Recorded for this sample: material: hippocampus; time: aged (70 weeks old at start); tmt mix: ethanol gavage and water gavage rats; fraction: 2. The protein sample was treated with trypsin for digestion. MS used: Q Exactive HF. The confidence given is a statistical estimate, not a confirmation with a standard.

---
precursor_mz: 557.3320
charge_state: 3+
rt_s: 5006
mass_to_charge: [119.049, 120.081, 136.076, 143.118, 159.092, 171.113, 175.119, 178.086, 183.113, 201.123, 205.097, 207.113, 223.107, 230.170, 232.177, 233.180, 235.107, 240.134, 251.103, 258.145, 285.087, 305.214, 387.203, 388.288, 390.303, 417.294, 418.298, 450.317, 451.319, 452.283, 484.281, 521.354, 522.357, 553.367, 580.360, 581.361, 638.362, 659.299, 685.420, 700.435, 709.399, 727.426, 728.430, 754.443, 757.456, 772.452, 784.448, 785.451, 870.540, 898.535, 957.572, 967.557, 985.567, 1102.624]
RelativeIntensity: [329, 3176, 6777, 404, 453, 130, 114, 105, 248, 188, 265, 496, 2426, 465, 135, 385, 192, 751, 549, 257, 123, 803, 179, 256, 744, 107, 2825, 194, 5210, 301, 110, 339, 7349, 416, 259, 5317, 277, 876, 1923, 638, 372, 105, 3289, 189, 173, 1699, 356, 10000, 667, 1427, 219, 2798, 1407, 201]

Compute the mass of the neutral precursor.
The value is 1668.974 Da, the product of (m/z − 1.00728) and 3.

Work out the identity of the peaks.
451.319 is y1 +K(tmtpro) | 522.357 is y2 +A | 685.420 is y3 +Y | 772.452 is y4 +S | 418.298 is b1 +(tmtpro)-L | 581.361 is b2 +Y | 728.430 is b3 +F | 785.451 is b4 +G | 898.535 is b5 +L | 985.567 is b6 +S | 754.443 is y4-H2O | 967.557 is b6-H2O | 390.303 is a1 | 553.367 is a2 | 700.435 is a3 | 757.456 is a4 | 870.540 is a5 | 957.572 is a6 | 143.118 is internal GL-CO | 171.113 is internal GL | 183.113 is internal LS-H2O | 201.123 is internal LS | 205.097 is internal FG | 207.113 is internal YA-CO | 223.107 is internal SY-CO | 235.107 is internal YA | 240.134 is internal GLS-H2O | 251.103 is internal SY | 258.145 is internal GLS | 120.081 is imm F | 136.076 is imm Y | 305.214 is cleaved tag

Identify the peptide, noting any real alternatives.
(tmtpro)-LYFGLSYAK(tmtpro) [99%]

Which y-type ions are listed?
y1, y2, y3 and y4.

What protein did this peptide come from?
3-phosphoinositide-dependent protein kinase 1 (Pdpk1, O55173), residues 158 to 166.

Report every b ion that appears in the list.
b1, b2, b3, b4, b5 and b6.

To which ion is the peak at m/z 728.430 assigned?
Identity of m/z 728.430: b3 - the first 3 residues (LYF), charge 1+.